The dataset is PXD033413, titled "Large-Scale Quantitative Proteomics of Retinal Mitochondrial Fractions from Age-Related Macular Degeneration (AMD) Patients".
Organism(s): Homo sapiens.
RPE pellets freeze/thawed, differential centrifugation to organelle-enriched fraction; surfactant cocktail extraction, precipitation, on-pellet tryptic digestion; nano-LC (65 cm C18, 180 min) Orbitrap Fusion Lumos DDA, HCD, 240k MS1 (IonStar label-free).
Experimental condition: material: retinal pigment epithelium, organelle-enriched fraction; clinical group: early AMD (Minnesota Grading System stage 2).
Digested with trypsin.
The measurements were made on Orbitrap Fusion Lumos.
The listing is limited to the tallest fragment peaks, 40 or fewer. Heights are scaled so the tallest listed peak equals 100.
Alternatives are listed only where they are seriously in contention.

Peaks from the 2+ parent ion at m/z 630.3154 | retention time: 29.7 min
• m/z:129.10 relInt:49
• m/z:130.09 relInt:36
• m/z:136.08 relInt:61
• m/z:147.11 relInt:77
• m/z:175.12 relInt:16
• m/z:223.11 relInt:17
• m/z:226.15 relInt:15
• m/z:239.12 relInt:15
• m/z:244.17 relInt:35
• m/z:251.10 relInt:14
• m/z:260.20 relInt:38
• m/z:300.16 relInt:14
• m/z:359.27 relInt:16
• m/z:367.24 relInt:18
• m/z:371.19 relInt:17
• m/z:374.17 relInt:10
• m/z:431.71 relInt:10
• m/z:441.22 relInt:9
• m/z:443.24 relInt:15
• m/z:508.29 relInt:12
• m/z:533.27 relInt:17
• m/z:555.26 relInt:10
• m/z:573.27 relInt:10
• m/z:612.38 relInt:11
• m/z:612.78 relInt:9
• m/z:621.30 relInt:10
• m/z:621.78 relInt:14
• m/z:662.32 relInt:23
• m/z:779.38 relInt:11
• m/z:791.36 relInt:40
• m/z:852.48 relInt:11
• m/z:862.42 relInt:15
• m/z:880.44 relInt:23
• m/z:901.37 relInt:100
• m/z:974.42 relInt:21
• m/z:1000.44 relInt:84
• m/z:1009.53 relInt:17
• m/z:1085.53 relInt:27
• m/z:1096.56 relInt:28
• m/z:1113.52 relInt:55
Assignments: 147.11 (y1); 260.20 (y2); 359.27 (y3); 1009.53 (y8); 1096.56 (y9); 251.10 (b2); 901.37 (b7); 1000.44 (b8); 1113.52 (b9); 129.10 (y1-H2O); 130.09 (y1-NH3); 223.11 (a2); 1085.53 (a9); 621.30 (prec-H2O²⁺); 136.08 (immonium Y)
Suggested sequence: YSSYREDVLK, probability 99%
Precursor mass error: -2.5 ppm | Share of listed intensity explained: 61% | Cleavages seen: 5 of 9 | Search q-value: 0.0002 | Order not fixed by the main ion series: S3-D7